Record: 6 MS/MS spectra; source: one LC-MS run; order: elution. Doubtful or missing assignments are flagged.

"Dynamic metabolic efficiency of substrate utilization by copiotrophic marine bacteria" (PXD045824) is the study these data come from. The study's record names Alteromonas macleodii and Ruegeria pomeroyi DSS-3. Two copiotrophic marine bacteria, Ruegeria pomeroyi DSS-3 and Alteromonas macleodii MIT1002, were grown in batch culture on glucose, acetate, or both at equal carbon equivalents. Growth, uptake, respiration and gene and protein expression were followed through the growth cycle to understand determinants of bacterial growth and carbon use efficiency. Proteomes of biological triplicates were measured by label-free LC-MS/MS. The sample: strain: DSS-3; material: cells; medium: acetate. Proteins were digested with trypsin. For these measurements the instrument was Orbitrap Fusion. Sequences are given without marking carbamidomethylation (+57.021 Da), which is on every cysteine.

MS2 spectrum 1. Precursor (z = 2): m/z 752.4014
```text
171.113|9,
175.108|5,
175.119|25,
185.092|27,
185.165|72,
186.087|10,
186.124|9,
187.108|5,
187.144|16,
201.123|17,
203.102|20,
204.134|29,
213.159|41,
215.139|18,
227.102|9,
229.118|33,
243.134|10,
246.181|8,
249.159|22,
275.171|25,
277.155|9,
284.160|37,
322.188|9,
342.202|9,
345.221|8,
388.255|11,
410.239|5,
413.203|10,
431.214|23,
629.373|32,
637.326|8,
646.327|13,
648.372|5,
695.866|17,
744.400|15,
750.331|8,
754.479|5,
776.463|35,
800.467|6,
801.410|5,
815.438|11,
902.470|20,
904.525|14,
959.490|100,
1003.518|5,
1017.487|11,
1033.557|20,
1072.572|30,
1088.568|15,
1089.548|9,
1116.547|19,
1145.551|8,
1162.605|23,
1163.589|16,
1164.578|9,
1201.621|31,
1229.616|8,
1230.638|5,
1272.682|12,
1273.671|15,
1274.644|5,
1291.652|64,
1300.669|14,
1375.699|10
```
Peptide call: IVEEEQPGIVLAGK and a sodium ion in place of a proton (+21.982 Da), position not fixed by the fragments [very likely]
Peaks accounted for: 185.165: a2 | 186.124: y2-H2O | 187.108: y2-NH3 | 204.134: y2 | 213.159: b2 | 275.171: y3 | 342.202: b3 | 388.255: y4 | 637.326: y12-H2O++ | 646.327: y12++ | 695.866: y13++ | 750.331: b6 | 754.479: y8 | 1017.487: b9 | 1033.557: y10 | 1116.547: b10 | 1162.605: y11 | 1229.616: b11 | 1272.682: a12 | 1291.652: y12 | 1300.669: b12
Probable second peptide in the scan: TTVEIGSADGQVGLR (2+, m/z 751.89): 175.119: y1 | 203.102: b2 | 345.221: y3 | 431.214: b4 | 629.373: y6 | 744.400: y7 | 815.438: y8 | 902.470: y9 | 959.490: y10 | 1072.572: y11 | 1201.621: y12

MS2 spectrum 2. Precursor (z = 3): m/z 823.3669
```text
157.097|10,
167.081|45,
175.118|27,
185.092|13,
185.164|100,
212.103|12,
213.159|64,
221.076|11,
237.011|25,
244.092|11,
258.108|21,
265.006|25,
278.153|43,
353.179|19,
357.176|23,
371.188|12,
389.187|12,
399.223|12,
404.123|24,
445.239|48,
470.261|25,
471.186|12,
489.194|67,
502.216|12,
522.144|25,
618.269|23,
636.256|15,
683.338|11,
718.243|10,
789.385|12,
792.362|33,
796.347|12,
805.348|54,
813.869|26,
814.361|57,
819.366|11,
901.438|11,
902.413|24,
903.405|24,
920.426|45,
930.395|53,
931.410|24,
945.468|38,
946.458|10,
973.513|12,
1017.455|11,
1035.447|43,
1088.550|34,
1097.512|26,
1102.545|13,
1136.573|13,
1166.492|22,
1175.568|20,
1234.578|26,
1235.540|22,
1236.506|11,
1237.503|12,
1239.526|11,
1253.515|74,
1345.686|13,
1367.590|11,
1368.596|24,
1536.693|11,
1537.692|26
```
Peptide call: IVGEAGCDQPSVSMDQRFPNGSD with an M+2 precursor [near certain]
Peaks accounted for: 157.097: internal VG | 167.081: internal PS-H2O | 185.092: internal PS | 185.164: a2 | 212.103: internal PN | 213.159: b2 | 221.076: y2 | 244.092: internal DQ | 258.108: internal GEA | 357.176: internal VGEA | 399.223: b4 | 404.123: internal CDQ | 470.261: b5 | 471.186: y5-H2O | 489.194: y5 | 636.256: y6 | 792.362: y7 | 902.413: y8-H2O | 903.405: y8-NH3 | 920.426: y8 | 930.395: b9 | 1035.447: y9 | 1166.492: y10 | 1236.506: y11-NH3 | 1237.503: y11-NH3 isotope | 1253.515: y11 | 1536.693: y14 | 1537.692: y14 isotope

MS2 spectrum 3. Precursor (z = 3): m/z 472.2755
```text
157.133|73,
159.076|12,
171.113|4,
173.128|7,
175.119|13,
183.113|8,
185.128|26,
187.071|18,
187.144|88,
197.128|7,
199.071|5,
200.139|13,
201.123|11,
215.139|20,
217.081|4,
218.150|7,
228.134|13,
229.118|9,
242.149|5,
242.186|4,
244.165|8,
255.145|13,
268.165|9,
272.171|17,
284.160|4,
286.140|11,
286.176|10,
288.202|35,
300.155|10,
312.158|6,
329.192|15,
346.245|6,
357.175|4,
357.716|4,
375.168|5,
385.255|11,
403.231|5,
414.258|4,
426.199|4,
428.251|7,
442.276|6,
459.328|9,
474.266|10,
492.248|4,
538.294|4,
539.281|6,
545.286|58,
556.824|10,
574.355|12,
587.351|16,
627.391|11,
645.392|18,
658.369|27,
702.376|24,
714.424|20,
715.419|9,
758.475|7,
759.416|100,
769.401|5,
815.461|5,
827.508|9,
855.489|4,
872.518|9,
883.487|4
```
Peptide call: GEIGEVLSGKIPGR with an M+3 precursor [very likely]
Peaks accounted for: 159.076: a2 | 175.119: y1 | 187.071: b2 | 300.155: b3 | 329.192: y3 | 357.175: b4 | 357.716: y7++ | 414.258: y8++ | 442.276: y4 | 556.824: y11++ | 627.391: y6 | 714.424: y7 | 827.508: y8

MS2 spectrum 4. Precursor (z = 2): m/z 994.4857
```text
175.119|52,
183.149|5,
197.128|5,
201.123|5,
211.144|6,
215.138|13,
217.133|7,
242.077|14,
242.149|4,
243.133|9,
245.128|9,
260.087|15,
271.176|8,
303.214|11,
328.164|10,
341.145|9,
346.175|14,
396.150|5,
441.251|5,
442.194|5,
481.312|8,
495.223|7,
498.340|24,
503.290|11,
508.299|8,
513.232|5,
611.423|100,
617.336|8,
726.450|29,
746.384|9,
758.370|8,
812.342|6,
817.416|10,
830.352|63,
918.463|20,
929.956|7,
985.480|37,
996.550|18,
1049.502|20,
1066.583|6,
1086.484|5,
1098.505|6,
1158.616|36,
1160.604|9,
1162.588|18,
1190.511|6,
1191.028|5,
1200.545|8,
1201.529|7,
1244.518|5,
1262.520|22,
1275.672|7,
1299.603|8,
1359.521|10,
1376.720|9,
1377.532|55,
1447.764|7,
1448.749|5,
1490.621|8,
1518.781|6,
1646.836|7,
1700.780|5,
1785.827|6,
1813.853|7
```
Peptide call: ELLSSYDYPGDDIPIIR with a sodium ion in place of a proton (+21.982 Da) (unlocalised) [very likely]
Peaks accounted for: 175.119: y1 | 183.149: internal IP-CO | 201.123: internal LS | 211.144: internal IP | 215.138: a2 | 243.133: b2 | 271.176: y2-NH3 | 481.312: y4-NH3 | 498.340: y4 | 611.423: y5 | 726.450: y6 | 812.342: b7-H2O | 830.352: b7 | 929.956: y16++ | 985.480: precursor-H2O++ | 1158.616: y10 | 1244.518: b11-H2O | 1262.520: b11 | 1359.521: b12-H2O | 1377.532: b12 | 1490.621: b13 | 1700.780: b15 | 1813.853: b16

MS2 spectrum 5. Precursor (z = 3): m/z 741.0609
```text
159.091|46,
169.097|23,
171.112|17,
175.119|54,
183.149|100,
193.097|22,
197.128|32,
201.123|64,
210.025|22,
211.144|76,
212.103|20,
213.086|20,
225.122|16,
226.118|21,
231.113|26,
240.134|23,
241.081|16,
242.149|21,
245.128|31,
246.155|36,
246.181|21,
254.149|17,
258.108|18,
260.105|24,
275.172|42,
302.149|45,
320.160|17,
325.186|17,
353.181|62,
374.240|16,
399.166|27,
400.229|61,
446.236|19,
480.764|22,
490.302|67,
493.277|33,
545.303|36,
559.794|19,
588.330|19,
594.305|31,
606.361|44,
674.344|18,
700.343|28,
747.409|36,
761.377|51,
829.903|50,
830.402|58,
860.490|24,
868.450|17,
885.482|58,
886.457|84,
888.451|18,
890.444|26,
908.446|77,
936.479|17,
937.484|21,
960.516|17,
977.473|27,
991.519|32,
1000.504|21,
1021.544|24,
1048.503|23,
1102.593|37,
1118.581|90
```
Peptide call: LELHLPQEAAPLFSEVAEAR with an M+1 precursor [near certain]
Peaks accounted for: 175.119: y1 | 225.122: b2-H2O | 240.134: internal AAP | 246.155: y2 | 446.236: y4 | 480.764: b8++ | 493.277: b4 | 545.303: y5 | 559.794: y10++ | 606.361: b5 | 674.344: y6 | 761.377: y7 | 890.444: y8-H2O | 908.446: y8 | 960.516: b8 | 1021.544: y9 | 1102.593: b10 | 1118.581: y10

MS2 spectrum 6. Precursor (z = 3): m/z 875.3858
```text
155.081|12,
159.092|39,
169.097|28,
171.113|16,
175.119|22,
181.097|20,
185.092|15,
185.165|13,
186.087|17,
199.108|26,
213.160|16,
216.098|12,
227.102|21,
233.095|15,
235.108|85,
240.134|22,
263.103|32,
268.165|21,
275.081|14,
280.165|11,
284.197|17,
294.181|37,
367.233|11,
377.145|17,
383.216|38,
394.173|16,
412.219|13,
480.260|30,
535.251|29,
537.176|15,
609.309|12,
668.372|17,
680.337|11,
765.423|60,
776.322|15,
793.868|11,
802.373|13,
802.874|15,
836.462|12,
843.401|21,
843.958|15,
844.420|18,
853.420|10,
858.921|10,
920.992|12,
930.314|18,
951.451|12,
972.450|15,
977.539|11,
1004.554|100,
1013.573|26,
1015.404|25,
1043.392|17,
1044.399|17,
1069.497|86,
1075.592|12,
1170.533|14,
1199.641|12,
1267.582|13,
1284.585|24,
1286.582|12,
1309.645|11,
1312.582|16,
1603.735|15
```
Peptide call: unassigned